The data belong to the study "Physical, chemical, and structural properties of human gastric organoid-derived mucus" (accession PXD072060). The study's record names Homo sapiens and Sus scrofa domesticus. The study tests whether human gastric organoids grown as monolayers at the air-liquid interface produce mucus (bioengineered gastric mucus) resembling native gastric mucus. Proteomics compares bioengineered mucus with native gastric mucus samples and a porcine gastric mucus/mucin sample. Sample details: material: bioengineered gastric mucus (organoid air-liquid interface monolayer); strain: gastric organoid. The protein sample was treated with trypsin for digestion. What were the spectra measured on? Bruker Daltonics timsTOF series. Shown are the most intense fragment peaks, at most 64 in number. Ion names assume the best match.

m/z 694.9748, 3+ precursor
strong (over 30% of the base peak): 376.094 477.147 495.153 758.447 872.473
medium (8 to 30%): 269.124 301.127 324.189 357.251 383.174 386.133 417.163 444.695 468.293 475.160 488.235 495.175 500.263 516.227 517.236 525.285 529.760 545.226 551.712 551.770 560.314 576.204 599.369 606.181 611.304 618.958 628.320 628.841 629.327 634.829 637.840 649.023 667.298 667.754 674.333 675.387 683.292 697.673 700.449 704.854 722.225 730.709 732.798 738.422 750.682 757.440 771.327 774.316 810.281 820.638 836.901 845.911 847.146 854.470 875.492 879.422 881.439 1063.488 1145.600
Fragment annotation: {"357.251": "y3+", "376.094": "b3-H2O+", "417.163": "internal TEDA", "475.160": "internal DAQC[Carbamidomethyl]", "477.147": "b4-H2O+", "495.153": "b4+", "599.369": "y5+", "606.181": "b5-H2O+", "628.320": "y11-H2O++", "757.440": "y7+", "836.901": "y15-NH3++", "854.470": "y8-H2O+", "872.473": "y8+", "1145.600": "y10+"}
Putative peptide: C[Pyro-carbamidomethyl]SYTEDAQC[Carbamidomethyl]IDGTIEIPK - low, 40%
Neutral mass: 2081.903 Da